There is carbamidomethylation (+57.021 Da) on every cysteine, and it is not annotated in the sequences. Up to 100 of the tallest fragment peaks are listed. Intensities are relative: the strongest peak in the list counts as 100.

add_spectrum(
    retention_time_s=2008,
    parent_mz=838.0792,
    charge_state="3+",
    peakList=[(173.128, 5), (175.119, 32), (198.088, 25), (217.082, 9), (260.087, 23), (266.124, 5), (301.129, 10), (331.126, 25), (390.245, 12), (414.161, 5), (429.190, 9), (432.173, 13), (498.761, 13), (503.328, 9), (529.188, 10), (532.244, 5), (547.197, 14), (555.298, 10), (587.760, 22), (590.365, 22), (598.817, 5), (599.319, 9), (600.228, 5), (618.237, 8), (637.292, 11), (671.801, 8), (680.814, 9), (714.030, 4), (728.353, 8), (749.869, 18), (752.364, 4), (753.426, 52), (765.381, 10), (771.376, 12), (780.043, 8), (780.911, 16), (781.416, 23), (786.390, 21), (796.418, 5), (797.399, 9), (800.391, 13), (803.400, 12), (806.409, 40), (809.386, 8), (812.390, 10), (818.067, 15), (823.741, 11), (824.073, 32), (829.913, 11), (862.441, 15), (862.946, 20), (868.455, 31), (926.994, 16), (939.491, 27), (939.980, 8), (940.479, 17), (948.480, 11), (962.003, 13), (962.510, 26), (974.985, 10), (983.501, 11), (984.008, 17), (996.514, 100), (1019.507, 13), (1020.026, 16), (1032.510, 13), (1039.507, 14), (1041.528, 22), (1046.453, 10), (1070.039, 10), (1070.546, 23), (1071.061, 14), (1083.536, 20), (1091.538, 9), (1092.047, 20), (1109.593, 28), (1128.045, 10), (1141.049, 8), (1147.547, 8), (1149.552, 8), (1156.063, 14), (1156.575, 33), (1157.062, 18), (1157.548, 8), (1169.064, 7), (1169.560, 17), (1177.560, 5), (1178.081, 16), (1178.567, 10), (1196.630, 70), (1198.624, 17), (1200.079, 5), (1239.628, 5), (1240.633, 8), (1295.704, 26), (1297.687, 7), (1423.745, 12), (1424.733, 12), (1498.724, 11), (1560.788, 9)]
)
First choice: ASGDTDAK(carb)YHQVSLGADYSLSKR, high
Chemical formula: C106H166N32O39 | Monoisotopic mass: 2511.1990 Da | Mass error: +6.7 ppm | Bonds covered: 19 of 22 | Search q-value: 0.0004 | Stretches of unproven order: A1-S2, G3-D4, S21-K22
Peak assignments: 175.12 (y1) | 390.25 (y3) | 503.33 (y4) | 590.37 (y5) | 753.43 (y6) | 868.46 (y7) | 939.49 (y8) | 996.51 (y9) | 498.76 (y9++) | 1109.59 (y10) | 555.30 (y10++) | 1196.63 (y11) | 598.82 (y11++) | 1295.70 (y12) | 1423.75 (y13) | 1560.79 (y14) | 780.91 (y14++) | 862.44 (y15++) | 983.50 (y17++) | 1091.54 (y19++) | 1177.56 (y21++) | 331.13 (b4) | 432.17 (b5) | 547.20 (b6) | 618.24 (b7) | 1169.56 (b22++) | 974.99 (y17-NH3++) | 1032.51 (y18-NH3++) | 1169.06 (y21-NH3++) | 198.09 (b3-H2O) | 414.16 (b5-H2O) | 529.19 (b6-H2O) | 600.23 (b7-H2O) | 217.08 (internal-DT) | 260.09 (internal-SGD) | 266.12 (internal-HQ) | 301.13 (internal-YH) | 429.19 (internal-YHQ) | 781.42 (y14++ isotope) | 862.95 (y15++ isotope) | 984.01 (y17++ isotope) | 1092.05 (y19++ isotope)

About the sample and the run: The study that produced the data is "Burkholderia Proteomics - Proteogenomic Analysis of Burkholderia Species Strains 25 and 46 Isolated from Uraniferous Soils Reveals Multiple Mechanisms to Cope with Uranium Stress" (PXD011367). Sample: Burkholderia sp. H5.7(2011). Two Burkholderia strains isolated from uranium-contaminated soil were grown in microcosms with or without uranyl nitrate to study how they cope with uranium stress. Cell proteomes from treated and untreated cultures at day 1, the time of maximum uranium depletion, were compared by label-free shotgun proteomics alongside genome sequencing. The sample: strain: SRS-46; genome: SAMN08567954; material: cells; treatment: untreated (no uranium); dose: 0 µM uranium; time: 1 day; medium: 4 M medium with 0.04% yeast extract. Enzymatic digestion was performed using trypsin. Instrument | Q Exactive.